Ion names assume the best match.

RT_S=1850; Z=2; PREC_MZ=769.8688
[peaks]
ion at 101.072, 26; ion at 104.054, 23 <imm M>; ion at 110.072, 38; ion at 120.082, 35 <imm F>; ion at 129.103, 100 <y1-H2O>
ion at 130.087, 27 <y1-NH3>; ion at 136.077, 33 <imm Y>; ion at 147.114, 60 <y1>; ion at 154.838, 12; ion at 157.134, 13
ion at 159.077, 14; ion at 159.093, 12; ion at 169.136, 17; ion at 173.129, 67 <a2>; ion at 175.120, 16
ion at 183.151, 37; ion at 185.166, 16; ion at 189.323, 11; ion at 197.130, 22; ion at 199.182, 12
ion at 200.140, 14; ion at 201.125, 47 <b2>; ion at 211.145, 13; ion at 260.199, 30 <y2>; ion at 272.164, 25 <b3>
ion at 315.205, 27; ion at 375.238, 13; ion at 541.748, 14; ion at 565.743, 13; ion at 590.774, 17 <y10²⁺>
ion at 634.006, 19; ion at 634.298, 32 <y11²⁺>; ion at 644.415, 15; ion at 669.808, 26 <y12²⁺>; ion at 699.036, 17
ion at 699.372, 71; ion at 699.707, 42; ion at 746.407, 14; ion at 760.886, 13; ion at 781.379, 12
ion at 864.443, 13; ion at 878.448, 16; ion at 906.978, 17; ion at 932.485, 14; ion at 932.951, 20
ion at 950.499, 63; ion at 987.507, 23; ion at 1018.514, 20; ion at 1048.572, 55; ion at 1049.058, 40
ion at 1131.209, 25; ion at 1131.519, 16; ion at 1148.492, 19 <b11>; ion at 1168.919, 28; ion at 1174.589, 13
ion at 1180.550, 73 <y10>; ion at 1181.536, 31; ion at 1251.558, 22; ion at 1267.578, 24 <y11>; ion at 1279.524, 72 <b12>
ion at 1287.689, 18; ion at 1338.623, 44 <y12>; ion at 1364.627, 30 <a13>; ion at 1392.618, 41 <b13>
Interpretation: SIASPGESYFSMIK with a sodium ion in place of a proton (+21.982 Da); the site is not settled - possible

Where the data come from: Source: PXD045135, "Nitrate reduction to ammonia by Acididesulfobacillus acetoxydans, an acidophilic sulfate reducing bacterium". The sample derives from Acididesulfobacillus acetoxydans. Sample details: strain: DSM 29876; material: cells; medium: anoxic basal medium with glycerol and yeast extract; time: mid-exponential phase; treatment: nitrate as electron acceptor (20 mM nitrate). Protein digestion was performed with trypsin. Instrument: Orbitrap Exploris 480 (fragmentation by HCD).